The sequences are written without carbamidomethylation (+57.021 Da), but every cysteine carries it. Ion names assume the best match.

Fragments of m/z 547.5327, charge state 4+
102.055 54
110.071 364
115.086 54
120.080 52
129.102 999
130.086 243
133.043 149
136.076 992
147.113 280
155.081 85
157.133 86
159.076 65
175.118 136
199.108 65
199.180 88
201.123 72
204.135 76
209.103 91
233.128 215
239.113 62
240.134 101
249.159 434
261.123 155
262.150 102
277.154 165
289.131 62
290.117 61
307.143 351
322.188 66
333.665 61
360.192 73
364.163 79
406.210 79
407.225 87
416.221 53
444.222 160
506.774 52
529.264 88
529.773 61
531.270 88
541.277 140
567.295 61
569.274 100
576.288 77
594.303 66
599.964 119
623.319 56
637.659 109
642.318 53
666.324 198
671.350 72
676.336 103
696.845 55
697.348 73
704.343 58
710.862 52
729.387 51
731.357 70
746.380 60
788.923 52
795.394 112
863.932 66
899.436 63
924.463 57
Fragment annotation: {"y1": 147.113, "y2": 307.143, "y3": 406.210, "y4": 569.274, "y5": 666.324, "y5 2+": 333.665, "y12 2+": 731.357, "y13 2+": 795.394, "y14 2+": 863.932, "y14 3+": 576.288, "y15 2+": 899.436, "y15 3+": 599.964, "y16 3+": 637.659, "b2": 277.154, "b12 2+": 697.348, "y1-H2O": 129.102, "y1-NH3": 130.086, "y2-H2O": 289.131, "y2-NH3": 290.117, "a2": 249.159, "AH internal": 209.103, "PY-CO internal": 233.128, "TH internal": 239.113, "PY internal": 261.123, "IAH internal": 322.188, "PYV internal": 360.192, "E immonium": 102.055, "H immonium": 110.071, "C(cam) immonium": 133.043, "Y immonium": 136.076}
Ranking: {"YLIAHQRTHSGEKPYVCK": "99%"}
Mods: only the fixed ones; Theoretical neutral mass: 2186.1055 Da; Error: -1.7 ppm; Precursor neutral mass: 2186.102 Da; Stretches of unproven order: Y1-L2, R7-E12

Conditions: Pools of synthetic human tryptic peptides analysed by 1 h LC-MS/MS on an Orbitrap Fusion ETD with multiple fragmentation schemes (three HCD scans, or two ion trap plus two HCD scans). Recorded for this sample: run type: standard. Fragmentation method: HCD. The peptides are synthetic standards.